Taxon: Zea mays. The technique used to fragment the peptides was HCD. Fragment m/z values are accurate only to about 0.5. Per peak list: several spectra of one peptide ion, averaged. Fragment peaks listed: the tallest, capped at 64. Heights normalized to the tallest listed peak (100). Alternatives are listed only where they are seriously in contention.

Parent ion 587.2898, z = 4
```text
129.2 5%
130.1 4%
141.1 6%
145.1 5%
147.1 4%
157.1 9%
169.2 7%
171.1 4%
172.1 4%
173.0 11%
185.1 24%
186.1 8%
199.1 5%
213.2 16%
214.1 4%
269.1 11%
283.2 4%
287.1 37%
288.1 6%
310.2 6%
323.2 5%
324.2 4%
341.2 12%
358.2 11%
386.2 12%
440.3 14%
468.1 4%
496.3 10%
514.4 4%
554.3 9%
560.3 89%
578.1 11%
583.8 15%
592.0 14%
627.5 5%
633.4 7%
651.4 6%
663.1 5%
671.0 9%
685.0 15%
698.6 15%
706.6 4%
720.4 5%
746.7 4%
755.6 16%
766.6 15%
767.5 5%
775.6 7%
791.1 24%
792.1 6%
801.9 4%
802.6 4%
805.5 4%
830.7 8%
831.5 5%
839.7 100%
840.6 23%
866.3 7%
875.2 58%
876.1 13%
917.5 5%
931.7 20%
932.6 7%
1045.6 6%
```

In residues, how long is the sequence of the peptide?
Length: 20 residues.

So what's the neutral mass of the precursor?
It comes to 2345.130 Da, via (m/z − 1.00728) × 4.

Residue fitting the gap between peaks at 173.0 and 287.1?
The match is asparagine (N): gap 114.1, residue mass 114.0.

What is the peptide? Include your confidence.
* DGNVVLAPANPRDEHQHWYK | firm

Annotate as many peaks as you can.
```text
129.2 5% y1-H2O+
130.1 4% unknown
141.1 6% unknown
145.1 5% a2+
147.1 4% y1+
157.1 9% unknown
169.2 7% unknown
171.1 4% unknown
172.1 4% unknown
173.0 11% b2+
185.1 24% unknown
186.1 8% unknown
199.1 5% unknown
213.2 16% unknown
214.1 4% unknown
269.1 11% b3-H2O+
283.2 4% unknown
287.1 37% b3+
288.1 6% unknown
310.2 6% y2+
323.2 5% unknown
324.2 4% unknown
341.2 12% unknown
358.2 11% a4+
386.2 12% b4+
440.3 14% unknown
468.1 4% unknown
496.3 10% y3+
514.4 4% y7++
554.3 9% unknown
560.3 89% y13+++
578.1 11% unknown
583.8 15% y14+++
592.0 14% unknown
627.5 5% unknown
633.4 7% y4+
651.4 6% unknown
663.1 5% unknown
671.0 9% unknown
685.0 15% unknown
698.6 15% y10++
706.6 4% unknown
720.4 5% unknown
746.7 4% unknown
755.6 16% y11++
766.6 15% unknown
767.5 5% unknown
775.6 7% unknown
791.1 24% y12++
792.1 6% unknown
801.9 4% unknown
802.6 4% unknown
805.5 4% unknown
830.7 8% unknown
831.5 5% unknown
839.7 100% y13++
840.6 23% unknown
866.3 7% unknown
875.2 58% y14++
876.1 13% unknown
917.5 5% unknown
931.7 20% y15++
932.6 7% unknown
1045.6 6% unknown
```

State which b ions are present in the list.
b2, b3 and b4.

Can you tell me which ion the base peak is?
m/z: 839.7 | Ion: y13++ | Description: the last 13 residues (PANPRDEHQHWYK), charge 2+